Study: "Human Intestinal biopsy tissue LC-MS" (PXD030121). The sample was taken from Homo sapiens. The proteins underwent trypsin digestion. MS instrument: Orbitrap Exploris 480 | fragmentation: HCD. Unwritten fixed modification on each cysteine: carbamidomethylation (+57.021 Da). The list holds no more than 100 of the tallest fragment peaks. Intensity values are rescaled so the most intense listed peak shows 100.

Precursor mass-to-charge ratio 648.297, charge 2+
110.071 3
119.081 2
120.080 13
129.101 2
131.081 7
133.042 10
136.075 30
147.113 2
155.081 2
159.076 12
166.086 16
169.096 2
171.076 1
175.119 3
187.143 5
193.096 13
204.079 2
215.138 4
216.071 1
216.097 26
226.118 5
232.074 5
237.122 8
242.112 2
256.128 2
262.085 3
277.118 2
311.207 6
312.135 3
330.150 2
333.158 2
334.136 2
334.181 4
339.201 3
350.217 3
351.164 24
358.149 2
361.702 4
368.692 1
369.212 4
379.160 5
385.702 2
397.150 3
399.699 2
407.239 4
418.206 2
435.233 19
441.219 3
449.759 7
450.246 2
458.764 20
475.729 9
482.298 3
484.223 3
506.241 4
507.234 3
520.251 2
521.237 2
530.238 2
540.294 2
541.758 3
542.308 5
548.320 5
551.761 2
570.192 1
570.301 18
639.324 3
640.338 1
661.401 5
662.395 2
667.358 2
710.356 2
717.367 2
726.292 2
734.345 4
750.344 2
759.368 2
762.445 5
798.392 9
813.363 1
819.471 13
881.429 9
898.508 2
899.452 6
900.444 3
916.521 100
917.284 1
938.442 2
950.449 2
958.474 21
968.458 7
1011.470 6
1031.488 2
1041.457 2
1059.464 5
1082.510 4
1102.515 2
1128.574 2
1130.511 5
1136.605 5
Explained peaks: 166.086 (y1 +F), 237.122 (y2 +A), 397.150 (y3 +C), 726.292 (y6 +PMT), 350.217 (b3 +LVH), 407.239 (b4 +G), 570.301 (b5 +Y), 667.358 (b6 +P), 334.181 (b6²⁺), 798.392 (b7 +M), 399.699 (b7²⁺), 1059.464 (b9 +TC), 530.238 (b9²⁺), 1130.511 (b10 +A), 881.429 (b8-H2O), 441.219 (b8-H2O²⁺), 1041.457 (b9-H2O), 521.237 (b9-H2O²⁺), 542.308 (a5), 1102.515 (a10), 358.149 (internal-HGY), 110.071 (imm. H), 120.080 (imm. F), 133.042 (imm. C(cam)), 136.075 (imm. Y)
Peptide matches:
1. LVHGYPMTCAF	99%
Chemical formula: C59H86N14O15S2
Share of listed intensity explained: 26%
Bond coverage: 8 of 10
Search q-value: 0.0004
Protein's organism: Homo sapiens
Termini: one end was not made by the enzyme